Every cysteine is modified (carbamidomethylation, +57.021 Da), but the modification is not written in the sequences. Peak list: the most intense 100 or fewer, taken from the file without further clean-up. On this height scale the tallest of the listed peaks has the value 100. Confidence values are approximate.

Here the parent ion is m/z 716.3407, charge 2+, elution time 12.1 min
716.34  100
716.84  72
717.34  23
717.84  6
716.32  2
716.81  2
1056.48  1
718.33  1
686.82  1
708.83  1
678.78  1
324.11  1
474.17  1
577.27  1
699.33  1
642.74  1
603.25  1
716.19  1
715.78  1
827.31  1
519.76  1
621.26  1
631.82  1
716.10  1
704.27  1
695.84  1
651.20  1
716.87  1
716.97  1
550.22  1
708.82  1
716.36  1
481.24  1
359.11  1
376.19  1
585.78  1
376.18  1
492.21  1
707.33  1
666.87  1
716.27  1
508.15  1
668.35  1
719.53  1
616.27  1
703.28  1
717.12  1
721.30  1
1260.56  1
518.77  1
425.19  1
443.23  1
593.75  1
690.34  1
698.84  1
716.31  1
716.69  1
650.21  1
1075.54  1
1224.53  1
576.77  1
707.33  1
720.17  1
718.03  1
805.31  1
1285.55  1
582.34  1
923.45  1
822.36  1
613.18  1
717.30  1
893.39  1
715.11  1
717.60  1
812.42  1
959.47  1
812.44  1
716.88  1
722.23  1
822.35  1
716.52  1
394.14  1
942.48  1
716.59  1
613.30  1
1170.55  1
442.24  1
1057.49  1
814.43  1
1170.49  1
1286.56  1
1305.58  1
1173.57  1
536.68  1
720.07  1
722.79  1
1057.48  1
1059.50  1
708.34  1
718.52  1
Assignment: VGREPATTEDNDK
Chance of being right: 0.99
Other possibilities: nothing close
PTMs: none
Elemental formula: C57H94N18O25
Calculated monoisotopic mass: 1430.6638 Da
Precursor mass error: +2.2 ppm
Matched intensity: 45%
Bonds covered: 8 of 12
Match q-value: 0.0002
Protein's organism: Candidatus Lokiarchaeum
Order not fixed by the main ion series: V1-E4, E9-D10
Ions assigned: y(3) = 376.19; y(6) = 721.30; y(7) = 822.35; y(8) = 893.39; b(4) = 442.24; b(8) = 812.42; b(10) = 1056.48; b(11) = 1170.55; b(11)++ = 585.78; b(12) = 1285.55; y(4)-NH3 = 474.17; y(6)-H2O = 703.28; y(6)-NH3 = 704.27; y(7)-NH3 = 805.31; b(9)-H2O = 923.45; b(11)-H2O++ = 576.77; b(11)-NH3++ = 577.27; precursor-H2O++ = 707.33; precursor++ = 716.34; b(10) 13C = 1057.49; b(12) 13C = 1286.56

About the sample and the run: The sample derives from Candidatus Lokiarchaeum ossiferum. Conditions of this sample: material: formaldehyde-crosslinked cell lysate; treatment: anti-Lokiactin antibody pull-down; extract: immunoprecipitation, on-bead digest. The protease here was trypsin. Measured on timsTOF HT.